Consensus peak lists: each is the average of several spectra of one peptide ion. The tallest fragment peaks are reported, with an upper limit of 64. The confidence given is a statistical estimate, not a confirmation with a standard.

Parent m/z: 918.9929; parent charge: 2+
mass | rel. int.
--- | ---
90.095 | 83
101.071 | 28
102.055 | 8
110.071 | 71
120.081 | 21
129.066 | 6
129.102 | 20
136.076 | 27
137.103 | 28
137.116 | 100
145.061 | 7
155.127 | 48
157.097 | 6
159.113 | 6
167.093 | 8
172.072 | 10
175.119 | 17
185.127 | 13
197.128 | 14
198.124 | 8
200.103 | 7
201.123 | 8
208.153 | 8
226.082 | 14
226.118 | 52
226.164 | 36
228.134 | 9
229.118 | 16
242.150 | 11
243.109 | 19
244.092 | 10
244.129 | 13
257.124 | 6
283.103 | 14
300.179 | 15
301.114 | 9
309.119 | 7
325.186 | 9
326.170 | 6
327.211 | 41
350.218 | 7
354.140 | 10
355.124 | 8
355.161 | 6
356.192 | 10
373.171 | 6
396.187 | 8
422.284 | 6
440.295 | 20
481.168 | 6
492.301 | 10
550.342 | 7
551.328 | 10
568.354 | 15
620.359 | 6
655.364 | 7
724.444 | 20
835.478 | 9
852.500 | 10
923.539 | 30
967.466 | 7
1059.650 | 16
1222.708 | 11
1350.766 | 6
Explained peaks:
mz,ion
101.071,imm. Q
102.055,imm. E
136.076,imm. Y
137.116,y1-H2O
145.061,b2
155.127,y1
208.153,y2-H2O
226.118,b3-H2O
226.164,y2
243.109,internal-NGA
244.129,b3
257.124,internal-AQG
283.103,internal-ENG-H2O
301.114,internal-ENG
327.211,y3
355.161,b4-H2O
356.192,internal-AQGV
373.171,b4
422.284,y4-H2O
440.295,y4
550.342,y5-H2O
551.328,y5-NH3
568.354,y5
724.444,y7
835.478,y8-NH3
852.500,y8
923.539,y9
967.466,b10-H2O
1059.650,y10
1222.708,y11
1350.766,y13
Peptide candidates:
#1 GSVENGAYK(+8.01)AQGVQLTAK(+8.01)	almost certain
Calculated monoisotopic mass: 1835.9712 Da; From protein: Outer membrane protein A (ompA, P0A910)

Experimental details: The sample was obtained from Escherichia coli. Note that fragmentation was by HCD.